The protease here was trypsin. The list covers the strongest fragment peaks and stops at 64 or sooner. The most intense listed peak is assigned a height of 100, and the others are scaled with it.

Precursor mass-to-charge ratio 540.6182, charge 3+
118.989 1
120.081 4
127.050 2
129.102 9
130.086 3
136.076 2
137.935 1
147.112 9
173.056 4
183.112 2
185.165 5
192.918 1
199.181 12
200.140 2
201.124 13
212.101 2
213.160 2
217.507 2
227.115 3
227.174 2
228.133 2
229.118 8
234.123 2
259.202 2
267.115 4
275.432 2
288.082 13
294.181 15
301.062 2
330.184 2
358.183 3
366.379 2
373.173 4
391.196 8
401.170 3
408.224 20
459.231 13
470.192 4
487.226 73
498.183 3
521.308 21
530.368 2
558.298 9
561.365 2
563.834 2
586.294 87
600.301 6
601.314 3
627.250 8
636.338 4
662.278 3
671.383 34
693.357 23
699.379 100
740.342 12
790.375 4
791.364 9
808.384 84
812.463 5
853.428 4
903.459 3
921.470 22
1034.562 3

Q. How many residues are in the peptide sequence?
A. Number of residues: 14.

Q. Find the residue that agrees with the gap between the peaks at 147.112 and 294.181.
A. The difference is 147.069, which corresponds to phenylalanine (F), residue mass 147.068.

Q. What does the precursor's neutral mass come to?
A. Computed: 1618.833 Da. Method: (m/z − 1.00728) × 3.

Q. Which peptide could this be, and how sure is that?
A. SRNEVLLN(deam)GDINFK
Confidence: 99%

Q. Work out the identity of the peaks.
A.
immonium F	120.081
y1-18	129.102
y1-17	130.086
y1	147.112
internal N(deam)G	173.056
internal VL-28	185.165
internal LL-28	199.181
internal IN-28	200.140
internal EV-28	201.124
internal VL	213.160
b2-17	227.115
internal LL	227.174
internal IN	228.133
internal EV	229.118
internal N(deam)GD	288.082
y2	294.181
b3	358.183
y3-17	391.196
internal LN(deam)GD	401.170
y3	408.224
a4	459.231
b4	487.226
y4	521.308
a5	558.298
b5	586.294
y5	636.338
a6	671.383
y6	693.357
b6	699.379
y7-18	790.375
y7-17	791.364
y7	808.384
b7	812.463
y8-18	903.459
y8	921.470

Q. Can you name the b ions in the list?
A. b3, b4, b5, b6 and b7.

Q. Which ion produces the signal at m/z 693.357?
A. m/z 693.357 represents y6, namely the last 6 residues (GDINFK), charge 1+.

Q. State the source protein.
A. Translation initiation factor IF-3 (infC, P55973, Helicobacter pylori), residues 2 to 15.

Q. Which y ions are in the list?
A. y1, y2, y3, y4, y5, y6, y7 and y8.